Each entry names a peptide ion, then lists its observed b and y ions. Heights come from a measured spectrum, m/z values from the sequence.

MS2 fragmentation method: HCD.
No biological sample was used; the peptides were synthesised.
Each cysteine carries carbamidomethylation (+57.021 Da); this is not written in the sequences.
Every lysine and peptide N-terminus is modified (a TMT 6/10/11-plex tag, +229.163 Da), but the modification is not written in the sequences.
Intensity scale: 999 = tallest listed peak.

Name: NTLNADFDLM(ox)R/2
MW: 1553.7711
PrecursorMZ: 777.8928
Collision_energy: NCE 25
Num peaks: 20
175.119 220 y1
322.154 30 y2
344.213 230 b1
435.238 999 y3
445.261 170 b2
550.265 20 y4
558.345 150 b3
672.388 120 b4
697.334 699 y5
743.425 90 b5
812.361 40 y6
858.452 719 b6
883.398 40 y7
997.441 50 y8
1005.520 30 b7
1110.525 40 y9
1120.547 440 b8
1211.573 40 y10
1233.631 50 b9
1380.667 10 b10

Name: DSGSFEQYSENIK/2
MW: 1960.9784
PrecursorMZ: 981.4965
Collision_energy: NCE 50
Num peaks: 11
345.197 999 b1
376.276 340 y1
432.229 380 b2
489.251 470 b3
489.360 60 y2
576.283 749 b4
603.403 40 y3
723.351 260 b5
732.445 10 y4
852.394 230 b6
980.452 70 b7

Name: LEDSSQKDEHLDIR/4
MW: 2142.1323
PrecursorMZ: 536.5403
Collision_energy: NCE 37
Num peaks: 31
175.119 150 y1
288.203 999 y2
327.190 160 y5++
343.254 70 b1
391.711 70 y6++
403.230 100 y3
449.225 10 y7++
472.297 110 b2
516.314 240 y4
519.612 40 y11+++
543.282 80 b10+++
580.977 20 b11+++
587.324 290 b3
619.319 200 b12+++
623.856 80 b7++
627.854 80 y8++
653.373 110 y5
657.014 10 b13+++
674.356 130 b4
681.369 609 b8++
691.883 30 y9++
735.399 40 y10++
745.891 370 b9++
761.388 70 b5
778.915 30 y11++
782.416 40 y6
814.420 30 b10++
836.429 20 y12++
889.446 20 b6
897.442 50 y7
900.950 20 y13++

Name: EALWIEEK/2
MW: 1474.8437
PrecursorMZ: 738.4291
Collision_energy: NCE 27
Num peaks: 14
359.213 527 b1
376.276 440 y1
430.250 448 b2
505.318 392 y2
543.334 799 b3
634.361 448 y3
729.413 999 b4
747.445 623 y4
842.497 352 b5
933.524 576 y5
971.540 240 b6
1046.608 208 y6
1100.583 160 b7
1117.646 248 y7

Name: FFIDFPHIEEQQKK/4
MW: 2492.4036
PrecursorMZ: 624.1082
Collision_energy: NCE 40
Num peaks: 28
367.270 20 y2++
376.276 80 y1
377.239 110 b1
431.300 30 y3++
495.329 80 y4++
499.965 100 y8+++
524.307 210 b2
532.315 40 y9+++
559.850 140 y5++
567.303 70 b7++
624.372 509 y6++
637.391 90 b3
680.914 450 y7++
688.366 10 b9++
733.534 20 y2
749.443 180 y8++
752.418 999 b4
797.969 90 y9++
861.592 20 y3
871.504 80 y10++
899.486 410 b5
985.559 20 y12++
989.651 20 y4
996.539 10 b6
1118.693 20 y5
1133.598 20 b7
1247.736 30 y6
1360.820 20 y7

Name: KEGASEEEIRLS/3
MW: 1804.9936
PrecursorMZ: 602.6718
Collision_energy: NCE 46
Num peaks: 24
106.050 40 y1
219.134 110 y2
294.218 140 b1++
358.739 390 b2++
375.235 180 y3
387.250 280 b3++
422.768 360 b4++
466.284 539 b5++
488.319 759 y4
530.806 999 b6++
595.327 939 b7++
617.362 230 y5
659.848 350 b8++
746.404 150 y6
773.492 40 b3
844.529 30 b4
875.447 90 y7
931.561 30 b5
962.479 70 y8
1033.516 60 y9
1060.604 70 b6
1090.537 130 y10
1189.646 50 b7
1219.580 100 y11

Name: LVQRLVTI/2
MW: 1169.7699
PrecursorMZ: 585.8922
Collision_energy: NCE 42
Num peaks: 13
132.102 146 y1
233.150 414 y2
343.254 828 b1
363.745 950 b4++
420.287 244 b5++
442.323 999 b2
469.821 195 b6++
520.345 195 b7++
570.381 414 b3
601.403 73 y5
729.462 122 y6
828.530 463 y7
839.566 49 b5

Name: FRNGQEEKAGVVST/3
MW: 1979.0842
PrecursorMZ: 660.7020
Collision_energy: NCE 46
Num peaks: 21
120.066 855 y1
207.098 721 y2
267.173 444 b2++
324.195 189 b3++
352.706 133 b4++
377.239 422 b1
416.735 244 b5++
462.256 133 y5
481.256 355 b6++
533.340 278 b2
545.778 600 b7++
638.851 89 y10++
667.362 244 y11++
704.404 311 b4
724.407 322 b8++
759.925 588 b9++
788.436 999 b10++
832.463 122 b5
837.970 167 b11++
961.505 266 b6
1090.548 511 b7

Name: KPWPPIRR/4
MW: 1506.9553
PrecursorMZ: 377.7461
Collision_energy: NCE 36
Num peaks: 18
166.114 10 y2++
175.119 869 y1
271.182 150 y4++
294.218 999 b1++
319.708 569 y5++
331.220 40 y2
342.744 170 b2++
412.748 60 y6++
435.784 849 b3++
444.304 50 y3
445.288 30 b7+++
461.275 180 y7++
484.310 20 b4++
541.357 380 y4
587.428 70 b1
638.410 410 y5
824.489 30 y6
921.542 40 y7